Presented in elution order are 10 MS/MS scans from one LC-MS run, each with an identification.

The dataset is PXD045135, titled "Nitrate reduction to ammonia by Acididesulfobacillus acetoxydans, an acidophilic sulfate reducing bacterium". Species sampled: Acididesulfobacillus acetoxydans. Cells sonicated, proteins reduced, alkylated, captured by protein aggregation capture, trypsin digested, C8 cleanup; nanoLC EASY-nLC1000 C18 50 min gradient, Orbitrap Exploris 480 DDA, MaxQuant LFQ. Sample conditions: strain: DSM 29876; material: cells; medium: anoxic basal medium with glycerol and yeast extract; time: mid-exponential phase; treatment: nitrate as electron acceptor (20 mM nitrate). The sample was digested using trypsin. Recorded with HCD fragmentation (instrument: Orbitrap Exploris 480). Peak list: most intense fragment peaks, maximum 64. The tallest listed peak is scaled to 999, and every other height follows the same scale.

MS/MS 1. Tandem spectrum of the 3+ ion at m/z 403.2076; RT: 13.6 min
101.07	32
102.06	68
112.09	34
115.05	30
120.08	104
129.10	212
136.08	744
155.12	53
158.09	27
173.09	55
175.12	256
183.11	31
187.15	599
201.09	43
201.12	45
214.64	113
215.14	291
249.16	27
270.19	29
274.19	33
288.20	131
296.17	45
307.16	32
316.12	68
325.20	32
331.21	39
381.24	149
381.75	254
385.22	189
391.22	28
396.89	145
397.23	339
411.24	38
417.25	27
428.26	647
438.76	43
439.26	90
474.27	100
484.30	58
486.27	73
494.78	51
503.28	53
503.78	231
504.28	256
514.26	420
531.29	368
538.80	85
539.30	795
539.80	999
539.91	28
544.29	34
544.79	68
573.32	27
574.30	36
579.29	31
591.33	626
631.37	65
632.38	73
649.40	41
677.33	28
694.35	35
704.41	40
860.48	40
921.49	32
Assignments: 175.12 [y1], 288.20 [y2], 417.25 [y3], 474.27 [y4], 531.29 [y5], 694.35 [y6], 270.19 [b2], 385.22 [b3], 514.26 [b4], 677.33 [b5], 158.09 [y1-17], 486.27 [a4], 102.06 [Imm-E], 112.09 [Imm-R-17], 136.08 [Imm-Y]
Proposed peptide: RLDEYGGELR
Est. probability: 99%
Mods: none
Cleavages seen: 8 of 9
Neutral mass: 1206.601 Da
Another precursor seems to contribute: TLYPGVR, charge 2, m/z 403.24; its peaks: 215.14 [b2], 274.19 [y2], 331.21 [y3], 428.26 [y4], 591.33 [y5], 704.41 [y6]

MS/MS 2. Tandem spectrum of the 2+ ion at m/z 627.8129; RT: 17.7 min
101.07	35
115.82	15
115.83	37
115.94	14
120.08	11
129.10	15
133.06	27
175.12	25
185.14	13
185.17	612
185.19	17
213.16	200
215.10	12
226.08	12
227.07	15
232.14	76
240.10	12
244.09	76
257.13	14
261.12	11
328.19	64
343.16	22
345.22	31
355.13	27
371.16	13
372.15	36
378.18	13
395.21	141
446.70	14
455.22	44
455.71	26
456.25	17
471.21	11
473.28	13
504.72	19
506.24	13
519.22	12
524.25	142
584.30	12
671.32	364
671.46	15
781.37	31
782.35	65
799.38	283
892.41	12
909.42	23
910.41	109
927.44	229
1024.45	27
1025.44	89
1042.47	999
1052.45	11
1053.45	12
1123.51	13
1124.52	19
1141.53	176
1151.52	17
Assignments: 175.12 [y1], 232.14 [y2], 395.21 [y3], 524.25 [y4], 671.32 [y5], 799.38 [y6], 927.44 [y7], 1042.47 [y8], 1141.53 [y9], 213.16 [b2], 328.19 [b3], 456.25 [b4], 584.30 [b5], 378.18 [y3-17], 506.24 [y4-18], 781.37 [y6-18], 782.35 [y6-17], 909.42 [y7-18], 910.41 [y7-17], 455.22 [y7-18(2+)], 455.71 [y7-17(2+)], 1024.45 [y8-18], 1025.44 [y8-17], 185.17 [a2], 215.10 [internal-VD], 244.09 [internal-DQ], 257.13 [internal-QQ], 343.16 [internal-VDQ], 372.15 [internal-DQQ], 519.22 [internal-DQQF], 101.07 [Imm-Q], 120.08 [Imm-F]
Proposed peptide: IVDQQFEYGR
Est. probability: 99%
Mods: none
Cleavages seen: 9 of 9
Neutral mass: 1253.611 Da

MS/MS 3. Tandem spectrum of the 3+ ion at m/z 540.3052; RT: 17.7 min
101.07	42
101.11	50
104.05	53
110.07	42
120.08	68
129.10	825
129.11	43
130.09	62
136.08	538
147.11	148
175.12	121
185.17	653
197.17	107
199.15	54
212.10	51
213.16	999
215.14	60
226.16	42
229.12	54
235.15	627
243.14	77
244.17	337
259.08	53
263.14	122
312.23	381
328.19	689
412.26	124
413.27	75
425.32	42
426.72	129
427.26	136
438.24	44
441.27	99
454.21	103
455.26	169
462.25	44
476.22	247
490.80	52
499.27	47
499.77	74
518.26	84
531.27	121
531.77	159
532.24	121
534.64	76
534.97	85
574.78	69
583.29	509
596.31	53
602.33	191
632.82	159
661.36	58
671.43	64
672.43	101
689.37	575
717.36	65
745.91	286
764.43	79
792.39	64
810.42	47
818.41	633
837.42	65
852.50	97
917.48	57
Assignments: 175.12 [y1], 426.72 [y7(2+)], 583.29 [y10(2+)], 632.82 [y11(2+)], 689.37 [y12(2+)], 745.91 [y13(2+)], 574.78 [y10-17(2+)], 101.11 [a1], 534.64 [p-17(3+)], 120.08 [Imm-F], 129.11 [Imm-R], 534.97 [p-17(3+) iso1]
Proposed peptide: KILVPTDASEFSRR
Est. probability: 90%
Mods: none
Cleavages seen: 6 of 13
Neutral mass: 1617.894 Da
Another precursor seems to contribute: YVTDFPNPK, charge 2, m/z 540.77; its peaks: 147.11 [y1], 244.17 [y2], 263.14 [b2], 455.26 [y4], 602.33 [y5], 717.36 [y6], 818.41 [y7], 917.48 [y8]

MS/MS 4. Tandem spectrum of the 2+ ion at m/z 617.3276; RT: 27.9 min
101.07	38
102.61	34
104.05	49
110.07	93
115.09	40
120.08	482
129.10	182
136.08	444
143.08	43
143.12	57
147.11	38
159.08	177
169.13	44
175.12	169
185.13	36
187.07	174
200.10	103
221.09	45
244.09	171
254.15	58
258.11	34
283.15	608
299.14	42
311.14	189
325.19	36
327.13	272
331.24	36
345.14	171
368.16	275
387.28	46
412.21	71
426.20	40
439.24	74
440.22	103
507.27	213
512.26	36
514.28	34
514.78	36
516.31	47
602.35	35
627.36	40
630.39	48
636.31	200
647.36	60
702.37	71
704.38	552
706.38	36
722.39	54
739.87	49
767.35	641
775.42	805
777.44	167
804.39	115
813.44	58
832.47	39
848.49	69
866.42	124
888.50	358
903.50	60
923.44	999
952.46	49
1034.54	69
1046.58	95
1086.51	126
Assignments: 175.12 [y1], 387.28 [y3], 516.31 [y4], 647.36 [y5], 704.38 [y6], 775.42 [y7], 888.50 [y8], 1046.58 [y10], 187.07 [b2], 244.09 [b3], 345.14 [b4], 514.78 [y10-18(2+)], 327.13 [b4-18], 440.22 [b5-18], 159.08 [a2], 104.05 [Imm-M]
Proposed peptide: DAGTIAGMEVLR as its M+1 isotope
Est. probability: 90%
Mods: none
Cleavages seen: 9 of 11
Neutral mass: 1232.641 Da (M+1 peak)
Another precursor seems to contribute: FYGVMEGQFR, charge 2, m/z 617.29; its peaks: 311.14 [b2], 368.16 [b3], 507.27 [y4], 636.31 [y5], 767.35 [y6], 866.42 [y7], 923.44 [y8], 1086.51 [y9]

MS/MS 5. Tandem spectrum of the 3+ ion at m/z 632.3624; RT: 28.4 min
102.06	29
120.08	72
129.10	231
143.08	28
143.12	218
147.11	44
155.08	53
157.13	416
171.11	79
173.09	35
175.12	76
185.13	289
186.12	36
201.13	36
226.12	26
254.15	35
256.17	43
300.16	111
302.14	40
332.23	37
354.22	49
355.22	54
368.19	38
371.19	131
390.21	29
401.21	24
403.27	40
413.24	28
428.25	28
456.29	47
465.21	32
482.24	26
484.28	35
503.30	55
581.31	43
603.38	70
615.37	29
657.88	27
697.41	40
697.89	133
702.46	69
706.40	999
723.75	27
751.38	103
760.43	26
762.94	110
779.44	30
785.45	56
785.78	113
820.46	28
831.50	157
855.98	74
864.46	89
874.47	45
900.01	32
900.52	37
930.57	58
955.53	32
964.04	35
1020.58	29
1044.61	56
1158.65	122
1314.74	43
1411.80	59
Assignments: 147.11 [y1], 332.23 [y3], 403.27 [y4], 603.38 [y6], 702.46 [y7], 831.50 [y8], 930.57 [y9], 1044.61 [y10], 1158.65 [y11], 1314.74 [y13], 657.88 [y13(2+)], 1411.80 [y14], 706.40 [y14(2+)], 762.94 [y15(2+)], 820.46 [y16(2+)], 855.98 [y17(2+)], 185.13 [b2], 256.17 [b3], 371.19 [b4], 484.28 [b5], 129.10 [y1-18], 697.41 [y14-18(2+)], 697.89 [y14-17(2+)], 157.13 [a2], 456.29 [a5], 155.08 [internal-PG], 186.12 [internal-GK], 201.13 [internal-SL], 254.15 [internal-PGV], 300.16 [internal-LAD], 368.19 [internal-PGVN], 413.24 [internal-LADL], 482.24 [internal-PGVNN], 581.31 [internal-PGVNNV], 102.06 [Imm-E]
Proposed peptide: ALADLPGVNNVEVSLAGKK
Est. probability: 99%
Mods: none
Cleavages seen: 14 of 18
Neutral mass: 1894.065 Da
Another precursor seems to contribute: TAEVLGFDVSAR, charge 2, m/z 632.83; its peaks: 173.09 [b2], 175.12 [y1], 302.14 [b3], 401.21 [b4], 751.38 [y7], 864.46 [y8]

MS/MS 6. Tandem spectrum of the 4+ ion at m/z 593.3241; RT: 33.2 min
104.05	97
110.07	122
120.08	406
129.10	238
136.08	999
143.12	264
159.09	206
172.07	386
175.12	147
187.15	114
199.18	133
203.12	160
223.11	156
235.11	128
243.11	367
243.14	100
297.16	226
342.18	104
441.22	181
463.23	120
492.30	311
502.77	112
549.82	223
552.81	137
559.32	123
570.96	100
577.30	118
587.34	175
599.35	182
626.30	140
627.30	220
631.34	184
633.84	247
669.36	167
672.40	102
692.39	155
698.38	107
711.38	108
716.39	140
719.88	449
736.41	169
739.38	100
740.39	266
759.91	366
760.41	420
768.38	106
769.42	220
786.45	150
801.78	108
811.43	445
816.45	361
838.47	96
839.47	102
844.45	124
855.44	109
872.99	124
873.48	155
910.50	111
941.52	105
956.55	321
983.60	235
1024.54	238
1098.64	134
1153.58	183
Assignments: 175.12 [y1], 631.34 [y11(2+)], 716.39 [y13(2+)], 759.91 [y14(2+)], 816.45 [y15(2+)], 872.99 [y16(2+)], 941.52 [y17(2+)], 736.41 [y20(3+)], 626.30 [b5], 739.38 [b6], 740.39 [b14-17(2+)], 463.23 [internal-PEVH], 110.07 [Imm-H], 120.08 [Imm-F], 136.08 [Imm-Y], 760.41 [y14(2+) iso1], 873.48 [y16(2+) iso1]
Proposed peptide: YPEVHIISGLSNVSFGLPERR
Est. probability: 90%
Mods: none
Cleavages seen: 8 of 20
Neutral mass: 2369.267 Da
Another precursor seems to contribute: GNAVTALENVALWHER, charge 3, m/z 593.98; its peaks: 172.07 [b2], 243.11 [b3], 342.18 [b4], 441.22 [y3], 627.30 [y4], 811.43 [y6], 910.50 [y7], 1024.54 [y8], 1153.58 [y9]

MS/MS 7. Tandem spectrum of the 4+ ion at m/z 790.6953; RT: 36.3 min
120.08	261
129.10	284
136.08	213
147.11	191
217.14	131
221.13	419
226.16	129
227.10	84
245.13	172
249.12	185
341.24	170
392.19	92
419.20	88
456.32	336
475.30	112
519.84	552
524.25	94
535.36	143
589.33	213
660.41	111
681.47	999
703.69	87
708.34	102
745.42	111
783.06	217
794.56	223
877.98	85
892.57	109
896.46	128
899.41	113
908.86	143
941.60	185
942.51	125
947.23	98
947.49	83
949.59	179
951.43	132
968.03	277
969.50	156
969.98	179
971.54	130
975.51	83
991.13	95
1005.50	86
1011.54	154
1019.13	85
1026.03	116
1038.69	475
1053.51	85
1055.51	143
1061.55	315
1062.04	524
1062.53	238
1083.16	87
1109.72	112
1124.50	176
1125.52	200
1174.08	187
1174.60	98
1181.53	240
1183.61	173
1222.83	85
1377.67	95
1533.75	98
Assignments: 147.11 [y1], 456.32 [y4], 681.47 [y6], 341.24 [y6(2+)], 794.56 [y7], 1038.69 [y9], 519.84 [y9(2+)], 1109.72 [y10], 941.60 [y17(2+)], 660.41 [y18(3+)], 249.12 [b2], 899.41 [b10], 1124.50 [b13], 1181.53 [b14], 1377.67 [b16], 1533.75 [b18], 969.50 [b21(2+)], 1026.03 [b22(2+)], 1061.55 [b23(2+)], 1183.61 [b25(2+)], 129.10 [y1-18], 419.20 [b4-18], 1174.60 [b25-18(2+)], 221.13 [a2], 217.14 [internal-PF-28], 226.16 [internal-PK], 245.13 [internal-PF], 535.36 [internal-PKPLV], 120.08 [Imm-F], 1062.04 [b23(2+) iso1]
Proposed peptide: TFSTPHGGGGPGAGPVGVKEFLAPFLPKPLVK
Est. probability: 90%
Mods: none
Cleavages seen: 14 of 31
Neutral mass: 3158.752 Da

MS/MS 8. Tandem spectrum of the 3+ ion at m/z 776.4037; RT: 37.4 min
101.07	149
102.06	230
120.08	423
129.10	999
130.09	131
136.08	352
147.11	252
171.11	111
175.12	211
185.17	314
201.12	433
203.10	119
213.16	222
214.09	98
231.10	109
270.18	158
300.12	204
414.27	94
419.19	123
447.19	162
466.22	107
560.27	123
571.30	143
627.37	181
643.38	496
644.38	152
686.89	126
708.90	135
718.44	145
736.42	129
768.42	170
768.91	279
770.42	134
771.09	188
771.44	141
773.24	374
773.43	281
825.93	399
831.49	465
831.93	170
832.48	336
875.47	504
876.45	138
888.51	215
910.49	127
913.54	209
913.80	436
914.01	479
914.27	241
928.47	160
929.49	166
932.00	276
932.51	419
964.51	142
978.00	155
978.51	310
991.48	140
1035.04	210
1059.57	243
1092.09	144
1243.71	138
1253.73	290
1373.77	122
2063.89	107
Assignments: 175.12 [y1], 831.49 [y7], 1243.71 [y11], 686.89 [y12(2+)], 768.42 [y13(2+)], 825.93 [y14(2+)], 875.47 [y15(2+)], 932.00 [y16(2+)], 231.10 [b2], 300.12 [b3-18], 447.19 [b4-18], 560.27 [b5-18], 102.06 [a1], 203.10 [a2], 120.08 [Imm-F], 136.08 [Imm-Y], 768.91 [y13(2+) iso1], 932.51 [y16(2+) iso1]
Proposed peptide: ETSFLVDYEGLELPNKGFIR
Est. probability: 90%
Mods: none
Cleavages seen: 9 of 19
Neutral mass: 2326.189 Da

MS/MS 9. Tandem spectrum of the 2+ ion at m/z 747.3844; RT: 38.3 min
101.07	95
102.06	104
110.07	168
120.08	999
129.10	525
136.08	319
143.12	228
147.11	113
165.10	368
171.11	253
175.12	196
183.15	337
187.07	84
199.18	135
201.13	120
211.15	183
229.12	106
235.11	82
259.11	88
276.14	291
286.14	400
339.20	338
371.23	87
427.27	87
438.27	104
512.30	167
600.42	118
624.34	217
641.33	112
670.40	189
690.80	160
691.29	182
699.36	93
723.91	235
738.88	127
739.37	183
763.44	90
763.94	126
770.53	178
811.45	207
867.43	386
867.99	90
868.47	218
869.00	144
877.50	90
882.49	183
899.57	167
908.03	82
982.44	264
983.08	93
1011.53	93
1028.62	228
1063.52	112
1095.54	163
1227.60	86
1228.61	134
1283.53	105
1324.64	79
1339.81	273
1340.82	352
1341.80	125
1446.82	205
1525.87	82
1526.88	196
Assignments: 147.11 [y1], 512.30 [y4], 641.33 [y5], 867.43 [y7], 982.44 [y8], 1095.54 [y9], 171.11 [b2], 286.14 [b3], 129.10 [y1-18], 143.12 [a2], 738.88 [p-17(2+)], 102.06 [Imm-E], 120.08 [Imm-F]
Proposed peptide: VADLLDPEEFAFK
Est. probability: 99%
Mods: none
Cleavages seen: 8 of 12
Neutral mass: 1492.754 Da
Another precursor seems to contribute: KYLEDLGENYDFVAVDTEAGLEHISR, charge 4, m/z 746.62; its peaks: 175.12 [y1], 811.45 [y7], 882.49 [y8], 1011.53 [y9], 1227.60 [y11]

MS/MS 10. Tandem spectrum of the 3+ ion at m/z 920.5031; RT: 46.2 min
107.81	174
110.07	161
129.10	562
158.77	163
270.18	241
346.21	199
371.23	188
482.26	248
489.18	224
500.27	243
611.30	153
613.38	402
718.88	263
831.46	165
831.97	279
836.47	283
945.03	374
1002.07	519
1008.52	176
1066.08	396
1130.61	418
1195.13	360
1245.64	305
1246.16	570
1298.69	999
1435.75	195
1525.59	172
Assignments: 346.21 [y4], 613.38 [y7], 1298.69 [y13], 1435.75 [y14], 831.46 [y16(2+)], 945.03 [y18(2+)], 1066.08 [y20(2+)], 1130.61 [y21(2+)], 1195.13 [y22(2+)], 1245.64 [y23(2+)], 270.18 [b3], 371.23 [b4], 500.27 [b5], 836.47 [b15(2+)], 482.26 [b5-18], 611.30 [b6-18], 1008.52 [b18-17(2+)], 129.10 [a2], 110.07 [Imm-H]
Proposed peptide: GVLTEEELNIILHPLEMTNPGIAGAK
Est. probability: 90%
Mods: none
Cleavages seen: 11 of 25
Neutral mass: 2758.487 Da